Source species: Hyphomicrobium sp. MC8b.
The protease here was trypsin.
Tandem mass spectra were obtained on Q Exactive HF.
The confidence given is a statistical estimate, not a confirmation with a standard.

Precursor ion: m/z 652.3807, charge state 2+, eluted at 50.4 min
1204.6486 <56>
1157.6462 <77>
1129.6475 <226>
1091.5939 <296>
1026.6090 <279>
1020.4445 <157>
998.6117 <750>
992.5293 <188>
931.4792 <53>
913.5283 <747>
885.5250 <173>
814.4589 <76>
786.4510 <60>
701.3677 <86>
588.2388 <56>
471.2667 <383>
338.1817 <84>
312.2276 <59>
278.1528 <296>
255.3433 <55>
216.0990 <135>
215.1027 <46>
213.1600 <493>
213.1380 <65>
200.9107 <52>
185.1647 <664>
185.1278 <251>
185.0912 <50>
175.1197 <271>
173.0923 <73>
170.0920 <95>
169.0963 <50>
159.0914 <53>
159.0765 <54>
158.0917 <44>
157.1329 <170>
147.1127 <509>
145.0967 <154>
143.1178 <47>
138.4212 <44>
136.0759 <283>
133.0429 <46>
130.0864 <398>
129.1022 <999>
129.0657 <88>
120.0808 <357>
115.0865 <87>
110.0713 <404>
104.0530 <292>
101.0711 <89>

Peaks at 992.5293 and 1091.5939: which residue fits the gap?
The match is valine (V): gap 99.0646, residue mass 99.0684.

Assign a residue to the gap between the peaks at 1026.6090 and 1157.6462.
gap=131.0372; residue=methionine (M); residue mass=131.0405

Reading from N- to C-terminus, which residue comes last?
That is lysine (K).

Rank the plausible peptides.
VLVFRPSNIMK
Probability: 98%

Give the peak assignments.
104.0530 -> Imm-M | 120.0808 -> Imm-F | 129.1022 -> y1-H2O | 130.0864 -> y1-NH3 | 147.1127 -> y1 | 185.0912 -> int(PS) | 185.1647 -> a2 | 213.1600 -> b2 | 278.1528 -> y2 | 312.2276 -> b3 | 885.5250 -> a8 | 913.5283 -> b8 | 992.5293 -> y8 | 998.6117 -> a9 | 1026.6090 -> b9 | 1091.5939 -> y9 | 1129.6475 -> a10 | 1157.6462 -> b10